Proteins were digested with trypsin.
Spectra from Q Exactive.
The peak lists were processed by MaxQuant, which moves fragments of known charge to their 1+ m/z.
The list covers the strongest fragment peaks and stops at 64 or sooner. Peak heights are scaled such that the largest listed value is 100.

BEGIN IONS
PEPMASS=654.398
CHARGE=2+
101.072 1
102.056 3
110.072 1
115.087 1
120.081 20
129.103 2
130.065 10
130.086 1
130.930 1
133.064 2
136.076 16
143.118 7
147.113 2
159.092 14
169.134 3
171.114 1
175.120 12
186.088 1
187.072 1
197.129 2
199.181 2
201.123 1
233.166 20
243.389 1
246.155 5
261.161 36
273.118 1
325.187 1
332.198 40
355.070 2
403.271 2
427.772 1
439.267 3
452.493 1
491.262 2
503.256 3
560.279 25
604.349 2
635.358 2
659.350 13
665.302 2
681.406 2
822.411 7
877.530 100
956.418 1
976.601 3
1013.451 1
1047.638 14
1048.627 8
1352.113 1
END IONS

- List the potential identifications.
  - LFAVPVFFLVR (prob. 0.99)

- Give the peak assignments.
  120.081 imm(F), 143.118 internal AV-CO, 169.134 internal VP-CO, 171.114 internal AV, 175.120 y1, 197.129 internal VP, 233.166 a2, 261.161 b2, 332.198 b3, 439.267 y7++, 604.349 internal PVFFL, 681.406 y5, 877.530 y7, 976.601 y8, 1047.638 y9

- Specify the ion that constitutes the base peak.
  Ion: y7. m/z: 877.530. Corresponds to the last 7 residues (PVFFLVR), charge 1+.

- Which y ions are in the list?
  y1, y5, y7, y8 and y9.

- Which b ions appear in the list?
  b2 and b3.